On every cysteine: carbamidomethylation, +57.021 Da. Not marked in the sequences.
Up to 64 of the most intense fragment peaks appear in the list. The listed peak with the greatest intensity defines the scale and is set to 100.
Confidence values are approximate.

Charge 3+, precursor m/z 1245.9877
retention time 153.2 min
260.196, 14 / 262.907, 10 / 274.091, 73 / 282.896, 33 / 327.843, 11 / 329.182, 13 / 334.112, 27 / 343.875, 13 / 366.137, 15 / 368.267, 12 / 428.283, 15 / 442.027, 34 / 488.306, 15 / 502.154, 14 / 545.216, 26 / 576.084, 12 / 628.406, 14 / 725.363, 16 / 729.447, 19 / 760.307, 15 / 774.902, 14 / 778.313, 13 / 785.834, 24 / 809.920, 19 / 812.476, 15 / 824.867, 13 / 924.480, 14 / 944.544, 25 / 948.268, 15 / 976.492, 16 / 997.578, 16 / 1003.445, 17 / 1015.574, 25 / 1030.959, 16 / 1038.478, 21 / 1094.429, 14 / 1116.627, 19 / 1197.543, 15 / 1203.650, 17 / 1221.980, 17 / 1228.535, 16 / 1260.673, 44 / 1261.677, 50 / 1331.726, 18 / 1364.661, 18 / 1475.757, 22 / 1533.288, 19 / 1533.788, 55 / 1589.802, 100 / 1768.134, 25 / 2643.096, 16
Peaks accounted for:
- 260.196: y2
- 329.182: int. NTL
- 488.306: y4
- 545.216: b6-H2O
- 729.447: y6
- 760.307: b8-H2O
- 778.313: b8
- 944.544: y8
- 997.578: y9-H2O
- 1015.574: y9
- 1038.478: b10
- 1116.627: y10
- 1203.650: y11
- 1260.673: y12
- 1261.677: y12 isotope
- 1331.726: y13
- 1475.757: y15
- 1589.802: y17
Match: SDSSSVNTLFSPLLVASSLGALGGGSAGSTASQLQDLLK (prob. 90%)
PTMs: none
Molecular formula: C160H267N43O59
Monoisotopic mass: 3734.9214 Da
Precursor error: +5.3 ppm
Share of listed intensity explained: 42%
Backbone bonds with an ion: 13 of 38
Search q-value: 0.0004
Protein: Serine (or cysteine) peptidase inhibitor, clade H, member 2 (serpinh2, A0A671UTK3)
Species: Sparus aurata
Precursor neutral mass: 3734.941 Da

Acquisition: organism=Sparus aurata. Sample conditions: material: skin mucus; treatment: hypoxia. Digestion of the proteins employed trypsin. MS/MS acquired on Q Exactive.